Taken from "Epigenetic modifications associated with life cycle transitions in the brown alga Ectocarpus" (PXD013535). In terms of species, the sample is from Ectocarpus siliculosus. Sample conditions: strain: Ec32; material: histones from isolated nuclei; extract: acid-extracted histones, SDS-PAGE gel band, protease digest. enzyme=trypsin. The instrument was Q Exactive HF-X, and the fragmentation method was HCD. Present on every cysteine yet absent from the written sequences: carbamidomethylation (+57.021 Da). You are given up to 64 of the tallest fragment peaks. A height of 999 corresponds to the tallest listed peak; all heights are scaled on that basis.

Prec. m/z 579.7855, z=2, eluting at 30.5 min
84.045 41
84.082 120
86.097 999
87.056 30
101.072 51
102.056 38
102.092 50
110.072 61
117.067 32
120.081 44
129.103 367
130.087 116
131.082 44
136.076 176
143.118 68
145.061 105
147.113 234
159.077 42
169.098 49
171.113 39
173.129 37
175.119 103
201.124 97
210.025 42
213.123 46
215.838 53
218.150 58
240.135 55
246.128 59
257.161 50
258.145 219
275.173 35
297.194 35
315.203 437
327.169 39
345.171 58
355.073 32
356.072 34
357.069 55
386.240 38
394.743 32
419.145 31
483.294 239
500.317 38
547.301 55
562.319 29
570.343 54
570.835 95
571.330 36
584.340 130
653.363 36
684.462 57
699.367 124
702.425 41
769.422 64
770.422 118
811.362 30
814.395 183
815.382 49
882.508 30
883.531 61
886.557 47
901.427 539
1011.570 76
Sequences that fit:
* SGLSDDTPAPAK (confidence 99%)
PTMs: none
Elemental formula: C48H79N13O20
Mass error: +0.0 ppm
Share of listed intensity explained: 67%
Cleavages seen: 10 of 11
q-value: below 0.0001
Observed mass: 1157.556 Da
Annotation: y1 +K at 147.113, y2 +A at 218.150, y3 +P at 315.203, y4 +A at 386.240, y5 +P at 483.294, y6 +T at 584.340, y7 +D at 699.367, y8 +D at 814.395, y9 +S at 901.427, b2 +SG at 145.061, b3 +L at 258.145, y1-18 at 129.103, y1-17 at 130.087, y2-17 at 201.124, y3-18 at 297.194, b3-18 at 240.135, b4-18 at 327.169, a2 at 117.067, internal GL-28 at 143.118, internal PA at 169.098, internal GL at 171.113, Imm-K-17 at 84.082, Imm-L/I at 86.097